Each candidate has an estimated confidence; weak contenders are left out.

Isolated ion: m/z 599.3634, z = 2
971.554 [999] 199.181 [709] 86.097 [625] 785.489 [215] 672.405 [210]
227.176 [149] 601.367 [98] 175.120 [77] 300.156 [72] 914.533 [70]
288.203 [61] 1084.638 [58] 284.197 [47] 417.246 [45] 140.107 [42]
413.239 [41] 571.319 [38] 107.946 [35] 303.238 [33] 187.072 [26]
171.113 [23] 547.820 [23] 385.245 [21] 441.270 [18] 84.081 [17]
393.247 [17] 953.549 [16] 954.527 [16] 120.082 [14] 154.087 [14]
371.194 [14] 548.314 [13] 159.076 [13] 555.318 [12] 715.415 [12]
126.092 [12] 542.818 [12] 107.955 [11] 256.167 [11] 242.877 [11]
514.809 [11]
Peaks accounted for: y1 +R 175.120, y2 +I 288.203, y3 +E 417.246, y4 +K[Propionyl] 601.367, y5 +A 672.405, y6 +L 785.489, y6++ 393.247, y7 +E 914.533, y8 +G 971.554, y9 +I 1084.638, y9++ 542.818, b2 +LI 227.176, b3 +G 284.197, b4 +E 413.239, y8-H2O 953.549, y8-NH3 954.527, a2 199.181, a4 385.245, int(GE-CO) 159.076, int(IG) 171.113, int(GE) 187.072, int(AK[Propionyl]) 256.167, int(IGE) 300.156, int(GELA) 371.194, imm(L/I) 86.097
Peptide: LIGELAK[Propionyl]EIR [very likely, 90%]
Molecular formula: C54H96N14O16 | Precursor error: -0.5 ppm | Backbone bonds with an ion: 9 of 9 | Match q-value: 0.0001 | Protein: Protein S100-A13 (S100A13, Q99584) | Organism: Homo sapiens | Stretches of unproven order: none

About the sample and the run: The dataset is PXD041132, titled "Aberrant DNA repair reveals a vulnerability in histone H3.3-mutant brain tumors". Material from Homo sapiens was analysed. Sample conditions: strain: U2OS; material: cells (histone gel bands from total extract). The enzyme used for digestion was trypsin. The peptide ions were fragmented by HCD; the mass spectrometer was Q Exactive HF.